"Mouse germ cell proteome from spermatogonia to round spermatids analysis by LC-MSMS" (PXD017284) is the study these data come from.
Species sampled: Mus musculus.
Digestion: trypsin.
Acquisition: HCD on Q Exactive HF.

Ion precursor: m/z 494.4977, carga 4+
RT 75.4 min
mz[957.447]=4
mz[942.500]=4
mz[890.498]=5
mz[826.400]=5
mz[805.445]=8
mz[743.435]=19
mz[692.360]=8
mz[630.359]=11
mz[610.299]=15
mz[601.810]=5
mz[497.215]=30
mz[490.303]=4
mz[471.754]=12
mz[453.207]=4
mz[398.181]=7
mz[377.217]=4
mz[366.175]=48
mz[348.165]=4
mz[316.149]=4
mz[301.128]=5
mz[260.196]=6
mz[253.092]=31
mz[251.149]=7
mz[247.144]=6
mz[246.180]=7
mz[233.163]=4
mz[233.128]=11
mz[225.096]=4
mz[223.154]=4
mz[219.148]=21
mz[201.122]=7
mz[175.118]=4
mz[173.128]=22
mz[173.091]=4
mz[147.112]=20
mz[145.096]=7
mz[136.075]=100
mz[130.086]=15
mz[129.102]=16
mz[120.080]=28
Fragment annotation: 147.112 = y1, 246.180 = y2, 377.217 = y3, 490.303 = y4, 692.360 = y6, 805.445 = y7, 942.500 = y8, 471.754 = y8(2+), 601.810 = y10(2+), 253.092 = b2, 366.175 = b3, 497.215 = b4, 610.299 = b5, 129.102 = y1-H2O, 130.086 = y1-NH3, 348.165 = b3-H2O, 225.096 = a2, 173.128 = LS-CO internal, 201.122 = LS internal, 223.154 = HL-CO internal, 251.149 = HL internal, 301.128 = YH internal, 316.149 = LSD internal, 398.181 = PYH internal, 453.207 = HLSD internal, 136.075 = imm Y
Suggested sequence: DHLMLYPYHLSDIMVK (99%)
Modifications: none
Theoretical neutral mass: 1973.9743 Da
Mass error: -6.4 ppm
Protein: Protein FAM91A1 (Fam91a1, Q3UVG3)
Taxon: Mus musculus
Order taken from the database: D1-H2, P7-Y8, S11-D12